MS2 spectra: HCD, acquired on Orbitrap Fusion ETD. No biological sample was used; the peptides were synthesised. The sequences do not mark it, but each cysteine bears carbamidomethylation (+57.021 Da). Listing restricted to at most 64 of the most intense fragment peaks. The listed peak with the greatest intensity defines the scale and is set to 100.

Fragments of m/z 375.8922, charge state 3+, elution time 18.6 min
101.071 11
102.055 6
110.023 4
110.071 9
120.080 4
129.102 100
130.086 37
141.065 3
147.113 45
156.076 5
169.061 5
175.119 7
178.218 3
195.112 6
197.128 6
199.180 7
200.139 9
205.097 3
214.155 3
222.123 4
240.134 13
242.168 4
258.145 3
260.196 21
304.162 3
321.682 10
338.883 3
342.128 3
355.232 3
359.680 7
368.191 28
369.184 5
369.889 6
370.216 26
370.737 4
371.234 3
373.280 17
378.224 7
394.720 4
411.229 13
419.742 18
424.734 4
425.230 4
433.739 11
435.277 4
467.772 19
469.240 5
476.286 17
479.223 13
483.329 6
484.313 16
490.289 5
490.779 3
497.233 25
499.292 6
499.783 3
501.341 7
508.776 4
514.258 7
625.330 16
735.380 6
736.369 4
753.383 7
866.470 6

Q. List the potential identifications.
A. [Gln->pyro-Glu]-QGAKEKQLLK
Match probability: 99%

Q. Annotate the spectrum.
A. immonium Q at 101.071 | immonium E at 102.055 | y1-H2O at 129.102 | y1-NH3 at 130.086 | a2 at 141.065 | y1 at 147.113 | b2 at 169.061 | int. AK at 200.139 | int. KE-H2O at 240.134 | int. KE at 258.145 | y2 at 260.196 | b6-H2O²⁺ at 304.162 | y9³⁺ at 338.883 | int. QLL at 355.232 | b4 at 368.191 | precursor-H2O³⁺ at 369.889 | precursor-NH3³⁺ at 370.216 | y6-H2O²⁺ at 370.737 | y6-NH3²⁺ at 371.234 | y3 at 373.280 | b8-H2O²⁺ at 424.734 | b8-NH3²⁺ at 425.230 | b8²⁺ at 433.739 | y7-NH3²⁺ at 435.277 | a5 at 469.240 | b5-H2O at 479.223 | y4-H2O at 483.329 | y4-NH3 at 484.313 | b9²⁺ at 490.289 | b5 at 497.233 | int. EKQL at 499.292 | y4 at 501.341 | b6 at 625.330 | b7-H2O at 735.380 | b7-NH3 at 736.369 | b7 at 753.383 | b8 at 866.470